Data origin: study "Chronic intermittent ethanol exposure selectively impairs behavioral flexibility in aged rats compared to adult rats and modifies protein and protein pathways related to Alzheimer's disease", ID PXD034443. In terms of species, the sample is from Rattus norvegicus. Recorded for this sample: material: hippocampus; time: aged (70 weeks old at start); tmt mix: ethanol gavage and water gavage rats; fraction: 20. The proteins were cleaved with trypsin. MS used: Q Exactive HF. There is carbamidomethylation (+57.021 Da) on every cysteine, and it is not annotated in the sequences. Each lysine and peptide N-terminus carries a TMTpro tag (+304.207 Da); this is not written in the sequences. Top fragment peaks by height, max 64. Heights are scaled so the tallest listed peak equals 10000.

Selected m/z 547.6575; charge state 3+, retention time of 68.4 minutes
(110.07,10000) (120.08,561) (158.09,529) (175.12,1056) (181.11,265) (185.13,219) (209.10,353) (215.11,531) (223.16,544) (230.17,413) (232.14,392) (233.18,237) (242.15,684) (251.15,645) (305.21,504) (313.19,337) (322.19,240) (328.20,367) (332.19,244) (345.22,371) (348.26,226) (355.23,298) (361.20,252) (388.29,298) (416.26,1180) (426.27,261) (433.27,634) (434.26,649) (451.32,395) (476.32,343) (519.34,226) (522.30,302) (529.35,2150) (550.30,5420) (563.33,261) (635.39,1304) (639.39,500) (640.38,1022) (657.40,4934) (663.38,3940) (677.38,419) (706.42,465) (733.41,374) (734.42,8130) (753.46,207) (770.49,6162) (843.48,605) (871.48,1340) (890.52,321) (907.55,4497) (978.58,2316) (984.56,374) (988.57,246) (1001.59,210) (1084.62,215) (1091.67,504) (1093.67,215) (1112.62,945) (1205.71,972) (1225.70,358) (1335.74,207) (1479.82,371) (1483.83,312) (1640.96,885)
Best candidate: MNIAHLQLALGR 99%
Modified residues: only the fixed ones | Explained intensity: 90% | Bond coverage: 11 of 11 | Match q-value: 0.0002 | Protein match: G-protein-signaling modulator 1 (Gpsm1, Q9R080) | Residues: 370-381 | Protein's organism: Rattus norvegicus | Neutral mass: 1639.951 Da | Residues the ladder does not order: none
Matched peaks:
110.07 → Imm-H
734.42 → b4
770.49 → y7
550.30 → b2
657.40 → y6
907.55 → y8
663.38 → b3
978.58 → y9
529.35 → y5
871.48 → b5
635.39 → a3
416.26 → y4
175.12 → y1
640.38 → y6-NH3
1205.71 → y11
1112.62 → b7
1640.96 → precursor
242.15 → int. LQ
251.15 → int. HL
843.48 → a5
223.16 → int. HL-CO
215.11 → y2-NH3
158.09 → y1-NH3
305.21 → cleaved tag
1091.67 → y10
706.42 → a4
232.14 → y2
984.56 → b6
345.22 → y3
328.20 → y3-NH3
1225.70 → b8
209.10 → int. AH
313.19 → int. QLA
890.52 → y8-NH3
522.30 → a2
355.23 → int. LQL
181.11 → int. AH-CO
426.27 → int. LQLA
322.19 → int. IAH
185.13 → int. IA
1084.62 → a7
753.46 → y7-NH3